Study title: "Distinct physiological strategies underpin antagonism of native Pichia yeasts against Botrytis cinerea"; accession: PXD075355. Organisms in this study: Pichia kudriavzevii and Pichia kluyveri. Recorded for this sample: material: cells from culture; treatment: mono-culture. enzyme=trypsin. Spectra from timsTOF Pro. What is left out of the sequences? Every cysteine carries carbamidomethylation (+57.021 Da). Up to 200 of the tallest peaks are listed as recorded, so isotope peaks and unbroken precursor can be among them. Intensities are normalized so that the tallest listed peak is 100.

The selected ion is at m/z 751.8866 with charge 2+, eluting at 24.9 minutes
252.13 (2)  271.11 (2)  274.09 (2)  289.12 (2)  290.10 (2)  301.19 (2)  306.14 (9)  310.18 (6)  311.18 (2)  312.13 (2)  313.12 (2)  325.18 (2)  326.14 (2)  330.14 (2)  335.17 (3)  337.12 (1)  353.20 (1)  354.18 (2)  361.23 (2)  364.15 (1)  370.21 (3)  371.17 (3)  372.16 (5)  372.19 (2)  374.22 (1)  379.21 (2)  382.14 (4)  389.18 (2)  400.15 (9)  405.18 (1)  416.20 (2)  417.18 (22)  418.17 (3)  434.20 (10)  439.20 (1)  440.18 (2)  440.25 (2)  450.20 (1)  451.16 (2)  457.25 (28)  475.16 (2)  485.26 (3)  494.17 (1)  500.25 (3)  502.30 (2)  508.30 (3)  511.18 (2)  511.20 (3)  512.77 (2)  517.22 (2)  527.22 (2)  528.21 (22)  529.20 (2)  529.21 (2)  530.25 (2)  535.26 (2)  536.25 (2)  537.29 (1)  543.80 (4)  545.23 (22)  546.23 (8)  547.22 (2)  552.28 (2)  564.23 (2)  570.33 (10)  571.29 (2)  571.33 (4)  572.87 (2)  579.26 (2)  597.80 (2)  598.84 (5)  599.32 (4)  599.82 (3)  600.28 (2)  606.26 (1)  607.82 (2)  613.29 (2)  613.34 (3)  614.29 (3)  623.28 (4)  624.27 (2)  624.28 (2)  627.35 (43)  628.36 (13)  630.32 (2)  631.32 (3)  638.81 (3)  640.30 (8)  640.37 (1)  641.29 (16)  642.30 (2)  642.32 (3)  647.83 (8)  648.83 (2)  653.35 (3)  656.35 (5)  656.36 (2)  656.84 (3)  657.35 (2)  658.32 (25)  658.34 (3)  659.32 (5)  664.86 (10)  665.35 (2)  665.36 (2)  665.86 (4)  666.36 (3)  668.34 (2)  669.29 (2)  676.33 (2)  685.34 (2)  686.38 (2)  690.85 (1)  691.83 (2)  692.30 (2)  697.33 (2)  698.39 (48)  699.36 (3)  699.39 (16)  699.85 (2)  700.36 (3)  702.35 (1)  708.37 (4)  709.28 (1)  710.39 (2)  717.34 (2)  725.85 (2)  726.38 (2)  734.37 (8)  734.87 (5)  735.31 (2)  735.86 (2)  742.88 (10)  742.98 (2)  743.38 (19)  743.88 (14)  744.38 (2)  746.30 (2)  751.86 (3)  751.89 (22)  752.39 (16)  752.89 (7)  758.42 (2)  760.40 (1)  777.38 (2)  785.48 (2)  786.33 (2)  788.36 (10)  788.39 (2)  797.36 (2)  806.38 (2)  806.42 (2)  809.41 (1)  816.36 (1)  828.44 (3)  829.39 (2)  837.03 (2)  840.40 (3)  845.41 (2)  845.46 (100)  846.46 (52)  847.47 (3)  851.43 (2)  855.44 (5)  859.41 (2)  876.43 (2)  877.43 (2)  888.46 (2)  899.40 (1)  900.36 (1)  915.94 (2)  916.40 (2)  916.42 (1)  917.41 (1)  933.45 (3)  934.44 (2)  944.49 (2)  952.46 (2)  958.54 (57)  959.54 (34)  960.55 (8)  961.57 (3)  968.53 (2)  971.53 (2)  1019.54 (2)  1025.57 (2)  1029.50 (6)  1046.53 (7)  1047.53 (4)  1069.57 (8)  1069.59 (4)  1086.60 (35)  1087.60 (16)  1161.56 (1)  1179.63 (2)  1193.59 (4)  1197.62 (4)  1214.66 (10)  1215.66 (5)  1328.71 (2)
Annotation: 310.18 = y2 | 457.25 = y3 | 570.33 = y4 | 627.35 = y5 | 698.39 = y6 | 845.46 = y7 | 958.54 = y8 | 1086.60 = y9 | 543.80 = y9 2+ | 1214.66 = y10 | 607.82 = y10 2+ | 1328.71 = y11 | 664.86 = y11 2+ | 708.37 = y12 2+ | 289.12 = b3 | 417.18 = b4 | 545.23 = b5 | 658.32 = b6 | 876.43 = b8 | 933.45 = b9 | 1046.53 = b10 | 1193.59 = b11 | 828.44 = y7-NH3 | 1069.57 = y9-NH3 | 1197.62 = y10-NH3 | 599.32 = y10-NH3 2+ | 656.35 = y11-NH3 2+ | 699.36 = y12-H2O 2+ | 271.11 = b3-H2O | 400.15 = b4-NH3 | 527.22 = b5-H2O | 528.21 = b5-NH3 | 640.30 = b6-H2O | 641.29 = b6-NH3 | 788.36 = b7-NH3 | 859.41 = b8-NH3 | 916.42 = b9-NH3 | 1029.50 = b10-NH3 | 389.18 = a4 | 742.88 = prec-H2O 2+ | 743.38 = prec-NH3 2+ | 751.89 = prec 2+ | 312.13 = SNQ-H2O internal | 330.14 = SNQ internal | 370.21 = QQI internal | 371.17 = NQQ internal | 311.18 = y2 isotope | 529.21 = b5-NH3 isotope | 546.23 = b5 isotope | 571.33 = y4 isotope | 599.82 = y10-NH3 2+ isotope | 628.36 = y5 isotope | 642.30 = b6-NH3 isotope | 656.84 = y11-NH3 2+ isotope | 657.35 = y11-NH3 2+ 2nd isotope | 659.32 = b6 isotope | 665.36 = y11 2+ isotope | 699.39 = y6 isotope | 743.88 = prec-NH3 2+ isotope | 744.38 = prec-NH3 2+ 2nd isotope | 752.39 = prec 2+ isotope | 752.89 = prec 2+ 2nd isotope | 846.46 = y7 isotope | 847.47 = y7 2nd isotope | 877.43 = b8 isotope | 959.54 = y8 isotope | 960.55 = y8 2nd isotope | 1047.53 = b10 isotope | 1087.60 = y9 isotope | 1215.66 = y10 isotope
Candidate sequences:
1) SSNQQIFAGLFYK, 0.99
Calculated monoisotopic mass: 1501.7565 Da | Bond coverage: 11 of 12 | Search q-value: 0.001 | Specificity: one end was not made by the enzyme | Residues whose order the peaks leave open: Y12-K13